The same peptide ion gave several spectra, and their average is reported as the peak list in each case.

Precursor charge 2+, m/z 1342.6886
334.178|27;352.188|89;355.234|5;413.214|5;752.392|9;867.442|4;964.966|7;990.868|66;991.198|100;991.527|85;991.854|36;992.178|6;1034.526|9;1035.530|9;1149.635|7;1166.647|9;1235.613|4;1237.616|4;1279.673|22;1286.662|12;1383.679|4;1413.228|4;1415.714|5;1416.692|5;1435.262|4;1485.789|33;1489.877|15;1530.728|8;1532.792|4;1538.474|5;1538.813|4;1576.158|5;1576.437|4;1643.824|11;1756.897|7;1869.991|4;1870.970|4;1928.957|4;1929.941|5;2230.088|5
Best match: LLQ(deam)VGGN(deam)MLLLDEPTNDLDIETLR (moderate, 75%); or LLQVGGN(deam)MLLLDEPTN(deam)DLDIETLR (very weak, 15%)
Localization is not certain.
Taxon: Escherichia coli
Explained peaks under the best match:
1286.662 → y11
1415.714 → y12 +E
1530.728 → y13 +D
1643.824 → y14 +L
1756.897 → y15 +L
1869.991 → y16 +L
2230.088 → y20
1870.970 → y16 isotope

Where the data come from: Sample from Escherichia coli. Fragmentation used: HCD.